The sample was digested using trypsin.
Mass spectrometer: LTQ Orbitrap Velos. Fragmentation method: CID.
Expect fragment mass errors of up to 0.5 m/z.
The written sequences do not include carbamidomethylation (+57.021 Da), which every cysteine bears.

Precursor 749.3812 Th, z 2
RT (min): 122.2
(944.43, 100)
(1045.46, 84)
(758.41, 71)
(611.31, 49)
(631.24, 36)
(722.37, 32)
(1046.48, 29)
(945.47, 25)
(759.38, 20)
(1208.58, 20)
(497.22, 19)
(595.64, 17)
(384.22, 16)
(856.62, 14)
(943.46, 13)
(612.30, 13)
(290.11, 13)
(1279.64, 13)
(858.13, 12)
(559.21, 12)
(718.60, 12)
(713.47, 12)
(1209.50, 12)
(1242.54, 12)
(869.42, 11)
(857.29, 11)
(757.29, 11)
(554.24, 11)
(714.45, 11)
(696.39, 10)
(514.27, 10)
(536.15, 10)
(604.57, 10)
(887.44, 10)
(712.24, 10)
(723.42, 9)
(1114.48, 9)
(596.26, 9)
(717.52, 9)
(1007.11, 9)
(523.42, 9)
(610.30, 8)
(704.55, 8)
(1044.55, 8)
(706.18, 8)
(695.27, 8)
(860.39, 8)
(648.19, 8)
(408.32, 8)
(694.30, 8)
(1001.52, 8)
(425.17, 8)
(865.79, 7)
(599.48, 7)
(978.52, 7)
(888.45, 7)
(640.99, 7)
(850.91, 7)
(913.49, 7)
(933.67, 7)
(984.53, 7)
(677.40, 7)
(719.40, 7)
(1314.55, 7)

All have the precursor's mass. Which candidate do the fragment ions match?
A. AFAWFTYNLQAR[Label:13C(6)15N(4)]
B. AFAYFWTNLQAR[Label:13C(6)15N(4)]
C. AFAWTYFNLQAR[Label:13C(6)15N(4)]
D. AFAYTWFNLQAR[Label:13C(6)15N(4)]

Option: D; peptide: AFAYTWFNLQAR[Label:13C(6)15N(4)].

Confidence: 0.99
Annotation: 944.43 -> y7 | 1045.46 -> y8 | 758.41 -> y6 | 611.31 -> y5 | 631.24 -> y10-H2O^2+ | 722.37 -> b6-H2O | 1046.48 -> y8 isotope | 945.47 -> y7 isotope | 759.38 -> y6 isotope | 1208.58 -> y9 | 497.22 -> y4 | 384.22 -> y3 | 612.30 -> y5 isotope | 290.11 -> b3 | 1279.64 -> y10 | 1209.50 -> y9 isotope | 1242.54 -> b10 | 869.42 -> b7-H2O | 554.24 -> b5 | 536.15 -> b5-H2O | 887.44 -> b7 | 723.42 -> b6-H2O isotope | 1114.48 -> b9 | 523.42 -> y8^2+ | 1001.52 -> b8 | 425.17 -> a4 | 984.53 -> b8-NH3